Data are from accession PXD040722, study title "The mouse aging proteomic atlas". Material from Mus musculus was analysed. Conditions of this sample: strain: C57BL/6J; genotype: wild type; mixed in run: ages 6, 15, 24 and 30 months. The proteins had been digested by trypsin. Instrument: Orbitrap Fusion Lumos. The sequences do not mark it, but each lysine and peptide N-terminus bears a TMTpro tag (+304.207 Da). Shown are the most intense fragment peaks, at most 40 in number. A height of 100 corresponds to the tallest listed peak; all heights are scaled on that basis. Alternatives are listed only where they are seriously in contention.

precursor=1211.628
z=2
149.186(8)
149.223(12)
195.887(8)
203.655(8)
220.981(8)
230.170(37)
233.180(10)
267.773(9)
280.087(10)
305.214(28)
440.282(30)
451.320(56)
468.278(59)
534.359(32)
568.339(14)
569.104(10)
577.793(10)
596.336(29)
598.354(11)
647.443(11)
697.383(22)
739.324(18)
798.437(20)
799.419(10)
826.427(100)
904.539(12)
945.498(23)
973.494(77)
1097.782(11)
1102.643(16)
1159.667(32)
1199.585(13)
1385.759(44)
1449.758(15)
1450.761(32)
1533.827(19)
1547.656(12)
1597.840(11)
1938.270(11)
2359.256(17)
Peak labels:
451.320  y(1) +K
598.354  y(2) +M[+15.9949]
1449.758  y(10)
468.278  b(1) +Y
596.336  b(2) +Q
697.383  b(3) +T
826.427  b(4) +E
973.494  b(5) +F
1199.585  b(7) +PE
534.359  y(2)-CH4SO
647.443  y(3)-CH4SO
904.539  y(5)-CH4SO
1102.643  y(7)-CH4SO
1159.667  y(8)-CH4SO
1385.759  y(10)-CH4SO
440.282  a(1)
568.339  a(2)
798.437  a(4)
945.498  a(5)
305.214  tag ion
Proposed sequence: YQTEFPEGPTEQLM[+15.9949]K
How sure: 98%
PTMs: oxidation on M14
Calculated mass: 2421.2383 Da
Intensity explained: 71%
Bonds covered: 8 of 14